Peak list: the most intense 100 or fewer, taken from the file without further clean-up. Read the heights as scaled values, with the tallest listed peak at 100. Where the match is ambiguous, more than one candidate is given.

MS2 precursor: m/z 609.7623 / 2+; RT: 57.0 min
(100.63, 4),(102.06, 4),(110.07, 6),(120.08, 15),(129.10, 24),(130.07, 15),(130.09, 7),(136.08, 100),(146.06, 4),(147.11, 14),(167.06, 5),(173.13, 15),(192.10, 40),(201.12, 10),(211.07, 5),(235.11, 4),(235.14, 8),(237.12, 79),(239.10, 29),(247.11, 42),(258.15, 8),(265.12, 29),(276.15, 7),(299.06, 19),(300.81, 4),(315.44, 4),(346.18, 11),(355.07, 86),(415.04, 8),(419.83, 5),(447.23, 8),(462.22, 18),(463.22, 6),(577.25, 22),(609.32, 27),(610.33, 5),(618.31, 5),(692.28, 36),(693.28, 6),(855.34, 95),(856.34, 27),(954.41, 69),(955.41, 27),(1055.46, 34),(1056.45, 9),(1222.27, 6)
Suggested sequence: YTVYDDGEEK (confidence 99%)
Mods: none
Formula: C53H75N11O22
Monoisotopic mass: 1217.5088 Da
Precursor error: +1.0 ppm
Bond coverage: 8 of 9
Source protein: Vitronectin (VTN, P04004)
Location: 75-84
Measured neutral mass: 1217.510 Da
Assigned peaks: imm. E = 102.06, y1-H2O = 129.10, y1-NH3 = 130.09, imm. Y = 136.08, y1 = 147.11, int. TV-CO = 173.13, int. TV = 201.12, a2 = 237.12, b2-H2O = 247.11, y2-H2O = 258.15, b2 = 265.12, y2 = 276.15, b3-H2O = 346.18, y4 = 462.22, y4 13C = 463.22, y5 = 577.25, y6 = 692.28, y6 13C = 693.28, y7 = 855.34, y7 13C = 856.34, y8 = 954.41, y8 13C = 955.41, y9 = 1055.46

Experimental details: The sample originates from Homo sapiens. Sample details: method: Q Exactive, LC-MS/MS. Fragmentation | HCD.